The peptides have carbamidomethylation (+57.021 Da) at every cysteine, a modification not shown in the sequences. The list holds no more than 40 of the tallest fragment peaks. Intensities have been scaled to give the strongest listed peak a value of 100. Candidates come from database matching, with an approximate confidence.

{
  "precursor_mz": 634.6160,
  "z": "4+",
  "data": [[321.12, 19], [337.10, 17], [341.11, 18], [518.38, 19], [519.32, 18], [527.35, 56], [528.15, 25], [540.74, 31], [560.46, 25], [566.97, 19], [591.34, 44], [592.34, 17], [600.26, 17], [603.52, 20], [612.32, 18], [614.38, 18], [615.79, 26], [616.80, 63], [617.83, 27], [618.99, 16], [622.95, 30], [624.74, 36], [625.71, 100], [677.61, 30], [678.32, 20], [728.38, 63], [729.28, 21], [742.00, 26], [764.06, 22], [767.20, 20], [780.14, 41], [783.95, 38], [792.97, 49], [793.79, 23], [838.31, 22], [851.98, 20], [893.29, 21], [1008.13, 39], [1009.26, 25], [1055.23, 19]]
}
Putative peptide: KVITGPLELETATEPPINLFKPK
Match confidence: 0.90
Calculated monoisotopic mass: 2534.4360 Da; Bond coverage: 7 of 22; Species: Ceratopteris richardii; Observed mass: 2534.435 Da; Order taken from the database: K1-I3, T4-E8, A12-T13, P15-K23
Explained peaks:
- b3+, 341.11
- y9++, 527.35
- b10++, 540.74
- y15+++, 566.97
- b11++, 591.34
- y5-H2O+, 614.38
- b13++, 677.61
- y12++, 678.32
- y13++ or y6-H2O+, 728.38
- b14++, 742.00
- y14++, 792.97
- b8+, 838.31

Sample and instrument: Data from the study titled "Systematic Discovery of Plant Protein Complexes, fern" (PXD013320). The analysed material came from Ceratopteris richardii. Conditions of this sample: run type: fraction series; material: frond extract; extract: native extract, size exclusion chromatography. The proteins had been digested by trypsin. Source instrument: Orbitrap Fusion. Fragments were measured at unit resolution, so match them within 0.5 m/z.